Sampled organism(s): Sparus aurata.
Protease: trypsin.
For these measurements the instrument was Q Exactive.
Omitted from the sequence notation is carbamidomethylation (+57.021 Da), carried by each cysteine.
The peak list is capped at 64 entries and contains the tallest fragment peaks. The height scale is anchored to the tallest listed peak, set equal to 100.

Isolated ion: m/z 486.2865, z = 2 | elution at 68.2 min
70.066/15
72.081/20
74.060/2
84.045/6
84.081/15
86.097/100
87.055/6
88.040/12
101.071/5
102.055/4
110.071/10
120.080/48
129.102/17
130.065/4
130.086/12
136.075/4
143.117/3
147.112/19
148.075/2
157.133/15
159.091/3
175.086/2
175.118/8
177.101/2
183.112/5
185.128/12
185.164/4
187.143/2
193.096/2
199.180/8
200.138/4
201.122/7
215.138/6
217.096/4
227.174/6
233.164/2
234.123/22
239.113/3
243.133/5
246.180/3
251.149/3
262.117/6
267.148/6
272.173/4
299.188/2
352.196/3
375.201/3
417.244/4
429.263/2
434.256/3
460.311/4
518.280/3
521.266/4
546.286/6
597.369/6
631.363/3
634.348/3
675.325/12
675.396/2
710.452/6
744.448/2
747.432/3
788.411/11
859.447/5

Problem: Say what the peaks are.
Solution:
y1 +K 147.11
y2 +V 246.18
y4 +TL 460.31
y5 +H 597.37
y5 2+ 299.19
y6 +L 710.45
y7 2+ +F 429.26
b2 +NF 262.12
b3 +L 375.20
y1-H2O 129.10
y1-NH3 130.09
a1 87.06
a2 234.12
int. TL-CO 187.14
int. TL 215.14
int. HT 239.11
int. LH 251.15
int. LHT 352.20
Imm-V 72.08
Imm-T 74.06
Imm-K-NH3 84.08
Imm-L/I 86.10
Imm-H 110.07
Imm-F 120.08

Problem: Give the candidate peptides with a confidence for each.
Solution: {"NFLHTLVK": 0.99}

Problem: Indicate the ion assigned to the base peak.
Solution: The peak at m/z 86.097 is assigned to Imm-L/I, which represents the immonium ion of leucine or isoleucine.